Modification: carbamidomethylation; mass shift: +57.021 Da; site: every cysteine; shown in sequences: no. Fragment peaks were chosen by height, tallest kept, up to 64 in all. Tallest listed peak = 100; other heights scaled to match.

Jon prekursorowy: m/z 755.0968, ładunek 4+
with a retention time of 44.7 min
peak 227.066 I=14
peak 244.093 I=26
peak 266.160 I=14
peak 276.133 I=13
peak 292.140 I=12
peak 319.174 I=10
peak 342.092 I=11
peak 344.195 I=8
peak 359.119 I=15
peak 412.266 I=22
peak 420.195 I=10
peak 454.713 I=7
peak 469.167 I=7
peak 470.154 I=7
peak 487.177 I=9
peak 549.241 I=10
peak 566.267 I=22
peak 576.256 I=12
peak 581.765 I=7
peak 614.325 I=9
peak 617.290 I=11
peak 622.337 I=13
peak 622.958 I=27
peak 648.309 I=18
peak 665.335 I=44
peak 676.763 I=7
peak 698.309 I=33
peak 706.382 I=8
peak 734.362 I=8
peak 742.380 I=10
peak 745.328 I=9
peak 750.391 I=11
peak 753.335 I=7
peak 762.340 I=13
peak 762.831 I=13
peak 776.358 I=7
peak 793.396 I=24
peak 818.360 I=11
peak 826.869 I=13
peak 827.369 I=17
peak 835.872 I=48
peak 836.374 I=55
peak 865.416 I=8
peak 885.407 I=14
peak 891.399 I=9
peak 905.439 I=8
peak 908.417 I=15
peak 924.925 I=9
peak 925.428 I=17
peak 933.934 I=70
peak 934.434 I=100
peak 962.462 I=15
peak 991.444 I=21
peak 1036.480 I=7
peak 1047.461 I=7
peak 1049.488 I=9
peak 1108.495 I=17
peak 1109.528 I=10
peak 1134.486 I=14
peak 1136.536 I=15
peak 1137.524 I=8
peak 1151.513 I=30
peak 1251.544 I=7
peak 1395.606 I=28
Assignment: (+43.01)-KHQEVQDQDPVFQGSDSSGYQSDHKK (confidence 0.99)
PTMs: carbamylation on the N-terminus
Calculated mass: 3016.3547 Da
Error: +1.1 ppm
Explained intensity: 82%
Bonds covered: 18 of 25
Protein's organism: Homo sapiens
Observed mass: 3016.358 Da
Annotation: 934.434 y17^2+i | 933.934 y17^2 | 836.374 y15^2+i | 835.872 y15^2 | 665.335 b5 | 698.309 y13^2 | 1151.513 b9 | 1395.606 y13 | 622.958 y17^3 | 244.093 QD internal | 793.396 b6 | 412.266 y3 | 566.267 b4 | 991.444 y18^2 | 648.309 b5-NH3 | 925.428 y17-NH3^2 | 827.369 y15-NH3^2 | 359.119 DQD internal | 962.462 y8 | 1136.536 y10 | 908.417 b7 | 266.160 HK internal | 1134.486 b9-NH3 | 885.407 y16^2 | 826.869 y15-H2O^2 | 762.340 y14^2 | 276.133 FQ internal | 576.256 b9^2 | 292.140 b2-NH3 | 549.241 b4-NH3 | 742.380 y6 | 420.195 b3-NH3 | 924.925 y17-H2O^2 | 614.325 y5 | 487.177 QDQD internal | 891.399 b7-NH3 | 1049.488 y9 | 344.195 PVF internal | 905.439 y7 | 753.335 y14-H2O^2 | 1251.544 y11 | 454.713 b7^2 | 776.358 b6-NH3 | 1036.480 b8

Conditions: Sample origin: Homo sapiens. Conditions of this sample: strain: LoVo. Enzyme: trypsin. The spectra were recorded with HCD fragmentation.